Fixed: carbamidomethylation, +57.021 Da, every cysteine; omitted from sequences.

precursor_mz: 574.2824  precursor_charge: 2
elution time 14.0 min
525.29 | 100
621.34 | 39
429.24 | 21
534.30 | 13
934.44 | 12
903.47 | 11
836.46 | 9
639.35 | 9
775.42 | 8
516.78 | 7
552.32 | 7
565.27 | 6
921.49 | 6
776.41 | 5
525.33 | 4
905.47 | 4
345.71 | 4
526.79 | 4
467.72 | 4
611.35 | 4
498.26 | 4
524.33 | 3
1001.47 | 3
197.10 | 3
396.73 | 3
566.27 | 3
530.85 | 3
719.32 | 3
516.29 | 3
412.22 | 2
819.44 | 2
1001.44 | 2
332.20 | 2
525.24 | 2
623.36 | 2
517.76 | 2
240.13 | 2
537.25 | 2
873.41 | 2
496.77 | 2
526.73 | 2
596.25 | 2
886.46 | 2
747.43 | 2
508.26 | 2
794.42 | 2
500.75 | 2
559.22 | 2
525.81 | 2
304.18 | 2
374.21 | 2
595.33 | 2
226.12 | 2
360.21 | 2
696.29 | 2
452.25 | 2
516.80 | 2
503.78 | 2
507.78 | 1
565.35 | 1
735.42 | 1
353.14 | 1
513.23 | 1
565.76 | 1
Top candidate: GRPQLS[Phospho]PGQK, probability 0.99
Explained intensity: 68%; From protein: Neutrophil cytosol factor 2 (NCF2, P19878); Position in protein: 327-336; Organism: Homo sapiens; Specificity: one end was not made by the enzyme; Order not shown by the fragments: G1-R2, P3-L5
Labelled peaks: 197.10 is b2-NH3; 226.12 is int PQ; 332.20 is y3; 412.22 is y4-NH3; 429.24 is y4; 452.25 is b9-H3PO4++; 467.72 is y8++; 524.33 is a5; 525.29 is p-H3PO4++; 537.25 is y9-NH3++; 552.32 is b5; 565.27 is p-H2O++; 565.76 is p-NH3++; 596.25 is y5; 611.35 is y6-H3PO4; 621.34 is b6-H3PO4; 719.32 is b6; 775.42 is b8-H3PO4; 836.46 is y8-H3PO4; 873.41 is b8; 903.47 is b9-H3PO4; 934.44 is y8; 1001.47 is b9

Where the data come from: In terms of species, the sample is from Homo sapiens. Digestion of the proteins employed trypsin. What were the spectra measured on? autoflex.